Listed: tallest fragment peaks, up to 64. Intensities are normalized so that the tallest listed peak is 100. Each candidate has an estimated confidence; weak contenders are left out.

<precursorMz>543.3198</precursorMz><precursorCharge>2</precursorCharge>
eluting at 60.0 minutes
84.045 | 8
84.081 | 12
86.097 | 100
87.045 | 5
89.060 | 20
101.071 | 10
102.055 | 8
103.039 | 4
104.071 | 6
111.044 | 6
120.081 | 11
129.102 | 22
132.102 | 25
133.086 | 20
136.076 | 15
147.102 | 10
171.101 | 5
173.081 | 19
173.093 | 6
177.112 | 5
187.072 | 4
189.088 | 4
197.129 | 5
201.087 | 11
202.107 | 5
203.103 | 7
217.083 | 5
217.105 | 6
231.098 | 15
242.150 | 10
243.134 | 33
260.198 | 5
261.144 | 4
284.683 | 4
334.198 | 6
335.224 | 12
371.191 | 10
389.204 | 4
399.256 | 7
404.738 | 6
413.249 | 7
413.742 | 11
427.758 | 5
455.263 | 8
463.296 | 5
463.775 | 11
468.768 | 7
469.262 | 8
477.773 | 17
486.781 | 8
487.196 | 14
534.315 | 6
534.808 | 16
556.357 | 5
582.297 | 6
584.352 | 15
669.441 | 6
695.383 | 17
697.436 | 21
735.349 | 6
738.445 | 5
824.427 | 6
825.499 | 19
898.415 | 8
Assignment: REKGILQEL [0.75]; RGIASVLQEL [0.20]
Another sequence also explains some of the peaks.
Observed mass: 1084.625 Da
What each peak is under the best match: 132.10 (y1) | 261.14 (y2) | 389.20 (y3) | 584.35 (b5) | 697.44 (b6) | 825.50 (b7) | 413.25 (b7^2+) | 477.77 (b8^2+) | 243.13 (y2-H2O) | 371.19 (y3-H2O) | 404.74 (b7-NH3^2+) | 468.77 (b8-H2O^2+) | 469.26 (b8-NH3^2+) | 556.36 (a5) | 669.44 (a6) | 534.32 (prec-H2O^2+) | 534.81 (prec-NH3^2+) | 242.15 (int LQ) | 84.05 (immonium E-H2O) | 84.08 (immonium K-NH3) | 86.10 (immonium L/I) | 101.07 (immonium Q) | 102.06 (immonium E)

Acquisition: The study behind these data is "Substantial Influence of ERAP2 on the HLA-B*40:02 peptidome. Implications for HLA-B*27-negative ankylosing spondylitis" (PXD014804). The sample was sourced from Homo sapiens. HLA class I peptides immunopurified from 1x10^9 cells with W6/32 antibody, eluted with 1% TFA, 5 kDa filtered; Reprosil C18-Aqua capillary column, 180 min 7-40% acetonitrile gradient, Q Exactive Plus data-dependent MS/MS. Sample details: strain: HMy2.C1R transfected with HLA-B*40:02; material: B lymphoblastoid cells; extract: HLA class I-bound peptides (W6/32 immunoaffinity, acid elution). No enzymatic digestion preceded the measurement of these peptides. Fragmented by HCD.